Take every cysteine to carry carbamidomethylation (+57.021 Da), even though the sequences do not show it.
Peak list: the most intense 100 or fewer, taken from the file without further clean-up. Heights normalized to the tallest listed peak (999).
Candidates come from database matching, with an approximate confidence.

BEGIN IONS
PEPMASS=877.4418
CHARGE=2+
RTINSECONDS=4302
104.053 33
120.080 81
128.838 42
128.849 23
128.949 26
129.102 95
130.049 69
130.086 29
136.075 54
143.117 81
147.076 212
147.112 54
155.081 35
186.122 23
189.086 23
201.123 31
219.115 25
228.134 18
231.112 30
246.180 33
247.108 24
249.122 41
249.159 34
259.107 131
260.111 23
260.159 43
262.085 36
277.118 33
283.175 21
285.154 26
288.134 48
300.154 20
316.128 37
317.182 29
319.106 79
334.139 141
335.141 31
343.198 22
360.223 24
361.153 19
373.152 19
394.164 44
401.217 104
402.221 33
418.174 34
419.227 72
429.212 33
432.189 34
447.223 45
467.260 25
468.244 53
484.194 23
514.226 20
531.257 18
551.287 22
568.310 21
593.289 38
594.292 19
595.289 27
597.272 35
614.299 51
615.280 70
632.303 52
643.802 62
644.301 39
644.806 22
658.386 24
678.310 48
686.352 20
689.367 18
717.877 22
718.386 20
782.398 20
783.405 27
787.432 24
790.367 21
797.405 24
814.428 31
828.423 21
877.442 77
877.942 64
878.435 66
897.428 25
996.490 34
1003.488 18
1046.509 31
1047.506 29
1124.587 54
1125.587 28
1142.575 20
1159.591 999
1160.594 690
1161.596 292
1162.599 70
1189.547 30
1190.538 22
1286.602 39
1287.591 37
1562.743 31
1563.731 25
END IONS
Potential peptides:
1. STMGPGVKVDSSTFNVK (very likely, 90%)
Molecular formula: C75H124N20O26S
Bond coverage: 10 of 16
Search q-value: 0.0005
From protein: Large ribosomal subunit protein uL1 (rplA, Q06797)
Location: 216-232
Protein's organism: Bacillus subtilis
Observed mass: 1752.869 Da
Cleavage: one end was not made by the enzyme
Identified fragments:
  147.112 y1
  246.180 y2
  360.223 y3
  782.398 y7
  897.428 y8
  996.490 y9
  1124.587 y10
  689.367 y13 2+
  717.877 y14 2+
  783.405 y15 2+
  189.086 b2
  129.102 y1-H2O
  130.086 y1-NH3
  343.198 y3-NH3
  877.442 precursor 2+
  104.053 immonium M
  120.080 immonium F
  877.942 precursor 2+ 13C
  1125.587 y10 13C

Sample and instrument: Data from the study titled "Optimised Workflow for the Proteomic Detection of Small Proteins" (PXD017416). Species: Bacillus subtilis subsp. subtilis str. 168. Recorded for this sample: strain: 168 trp+; material: cells (intracellular proteins); extract: Lys-C digest; method: Q Exactive, HCD. The technique used to fragment the peptides was HCD.